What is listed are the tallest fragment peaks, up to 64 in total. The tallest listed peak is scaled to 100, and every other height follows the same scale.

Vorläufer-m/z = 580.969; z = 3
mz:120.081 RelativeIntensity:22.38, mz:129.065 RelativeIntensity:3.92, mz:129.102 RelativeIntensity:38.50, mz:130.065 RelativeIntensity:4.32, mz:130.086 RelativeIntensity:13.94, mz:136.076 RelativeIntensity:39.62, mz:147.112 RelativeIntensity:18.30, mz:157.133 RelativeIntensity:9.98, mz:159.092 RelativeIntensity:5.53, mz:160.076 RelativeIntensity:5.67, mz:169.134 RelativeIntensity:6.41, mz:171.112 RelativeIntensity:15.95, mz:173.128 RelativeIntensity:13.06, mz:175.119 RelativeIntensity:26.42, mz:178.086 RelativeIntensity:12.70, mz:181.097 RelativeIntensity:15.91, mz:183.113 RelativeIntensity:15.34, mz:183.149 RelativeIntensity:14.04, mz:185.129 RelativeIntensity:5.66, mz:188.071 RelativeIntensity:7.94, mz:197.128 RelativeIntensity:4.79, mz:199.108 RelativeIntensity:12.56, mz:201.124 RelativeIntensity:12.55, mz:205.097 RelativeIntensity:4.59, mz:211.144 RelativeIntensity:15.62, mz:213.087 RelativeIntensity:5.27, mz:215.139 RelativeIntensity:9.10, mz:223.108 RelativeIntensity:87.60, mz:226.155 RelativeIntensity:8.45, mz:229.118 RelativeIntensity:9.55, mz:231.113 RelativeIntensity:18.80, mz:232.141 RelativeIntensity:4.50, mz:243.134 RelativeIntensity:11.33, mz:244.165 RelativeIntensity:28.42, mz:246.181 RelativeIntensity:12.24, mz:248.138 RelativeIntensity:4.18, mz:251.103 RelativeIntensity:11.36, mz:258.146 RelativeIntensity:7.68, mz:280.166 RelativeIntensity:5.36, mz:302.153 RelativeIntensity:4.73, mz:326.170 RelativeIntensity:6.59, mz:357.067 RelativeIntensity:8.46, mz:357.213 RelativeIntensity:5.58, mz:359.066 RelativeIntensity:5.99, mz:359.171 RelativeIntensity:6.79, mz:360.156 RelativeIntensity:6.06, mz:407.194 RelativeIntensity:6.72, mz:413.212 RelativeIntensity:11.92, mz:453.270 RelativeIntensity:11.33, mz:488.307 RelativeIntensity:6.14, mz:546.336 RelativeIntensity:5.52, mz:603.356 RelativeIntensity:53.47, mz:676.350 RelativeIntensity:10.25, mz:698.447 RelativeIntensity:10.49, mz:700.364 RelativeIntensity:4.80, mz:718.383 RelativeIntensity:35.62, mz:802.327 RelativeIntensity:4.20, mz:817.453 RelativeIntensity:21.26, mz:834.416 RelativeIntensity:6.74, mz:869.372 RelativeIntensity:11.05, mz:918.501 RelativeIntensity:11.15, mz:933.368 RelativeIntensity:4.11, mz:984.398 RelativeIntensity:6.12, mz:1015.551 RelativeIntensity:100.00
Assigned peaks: imm. F at 120.081, imm. Y at 136.076, internal VP-CO at 169.134, internal PT-CO at 171.112, internal TV-CO at 173.128, y1 at 175.119, internal PT-H2O at 181.097, internal TV-H2O at 183.113, internal VP at 197.128, internal PT at 199.108, internal TV at 201.124, a2 at 223.108, b2 at 251.103, y5 at 546.336, y6 at 603.356, y7 at 718.383, y8 at 817.453, y9 at 918.501, y10 at 1015.551
Putative IDs: {"SYQFTVPTVDGGSVKR": "almost certain"}
Elemental formula: C77H121N21O25
Calculated mass: 1739.8842 Da
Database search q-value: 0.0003
Source protein: Putative yoeB (BG04_5116, A0A0B6AW72)
Species: Priestia megaterium
Observed mass: 1739.885 Da
Stretches of unproven order: S1-Y2, Q3-V6, G12-K15

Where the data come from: Sample source (organism): Priestia megaterium NBRC 15308 = ATCC 14581. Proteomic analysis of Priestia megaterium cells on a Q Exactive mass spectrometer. The sample: strain: NBRC 15308 (ATCC 14581). The sample was digested using trypsin. Acquired on Q Exactive.